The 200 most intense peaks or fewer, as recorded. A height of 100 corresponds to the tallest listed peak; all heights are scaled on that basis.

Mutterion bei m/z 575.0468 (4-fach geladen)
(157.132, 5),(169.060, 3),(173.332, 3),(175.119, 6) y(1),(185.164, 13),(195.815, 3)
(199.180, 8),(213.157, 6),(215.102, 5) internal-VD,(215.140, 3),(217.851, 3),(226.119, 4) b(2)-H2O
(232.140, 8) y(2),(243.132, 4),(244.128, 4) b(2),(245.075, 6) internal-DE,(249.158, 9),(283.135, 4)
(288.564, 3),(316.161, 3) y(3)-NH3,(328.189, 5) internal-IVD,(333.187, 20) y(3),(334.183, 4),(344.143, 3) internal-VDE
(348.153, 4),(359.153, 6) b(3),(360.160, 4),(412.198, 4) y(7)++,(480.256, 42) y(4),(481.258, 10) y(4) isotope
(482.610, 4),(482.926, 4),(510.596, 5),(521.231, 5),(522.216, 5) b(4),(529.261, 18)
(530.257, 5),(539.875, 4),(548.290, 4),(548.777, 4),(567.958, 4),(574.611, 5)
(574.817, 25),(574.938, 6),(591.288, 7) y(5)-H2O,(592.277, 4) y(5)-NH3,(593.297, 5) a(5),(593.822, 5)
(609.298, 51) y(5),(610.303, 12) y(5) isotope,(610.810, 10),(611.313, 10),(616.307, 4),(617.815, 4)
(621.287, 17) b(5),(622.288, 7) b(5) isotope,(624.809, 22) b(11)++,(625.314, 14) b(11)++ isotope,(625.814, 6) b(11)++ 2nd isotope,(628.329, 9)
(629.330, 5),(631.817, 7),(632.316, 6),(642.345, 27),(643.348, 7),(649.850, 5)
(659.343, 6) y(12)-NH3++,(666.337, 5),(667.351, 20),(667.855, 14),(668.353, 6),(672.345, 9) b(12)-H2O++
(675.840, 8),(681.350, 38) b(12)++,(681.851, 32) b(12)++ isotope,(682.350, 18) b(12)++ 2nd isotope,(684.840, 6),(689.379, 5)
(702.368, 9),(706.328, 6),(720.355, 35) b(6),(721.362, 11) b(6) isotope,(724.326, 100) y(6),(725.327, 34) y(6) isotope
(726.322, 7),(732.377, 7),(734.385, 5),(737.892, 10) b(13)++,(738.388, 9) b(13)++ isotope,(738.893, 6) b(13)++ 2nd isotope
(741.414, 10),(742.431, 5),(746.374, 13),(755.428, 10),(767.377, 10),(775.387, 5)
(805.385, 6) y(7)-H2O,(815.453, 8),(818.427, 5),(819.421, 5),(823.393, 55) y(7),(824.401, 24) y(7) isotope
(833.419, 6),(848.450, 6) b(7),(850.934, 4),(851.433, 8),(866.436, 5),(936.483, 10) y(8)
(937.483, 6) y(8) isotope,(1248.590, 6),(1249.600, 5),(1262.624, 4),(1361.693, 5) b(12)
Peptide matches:
1. DKDYVVKDGEVLIVDEFTGR, probability 0.99
Modified residues: none; Mass error: -0.3 ppm; Explained intensity: 59%; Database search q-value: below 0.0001; Protein's organism: [Clostridium] asparagiforme

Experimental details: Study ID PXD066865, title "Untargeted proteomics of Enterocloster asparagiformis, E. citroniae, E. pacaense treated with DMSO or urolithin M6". Conditions of this sample: material: cell lysate; treatment: vehicle (DMSO); time: 4 h. Proteins were cut into peptides with trypsin. The mass spectrometer used for acquisition was Orbitrap Fusion.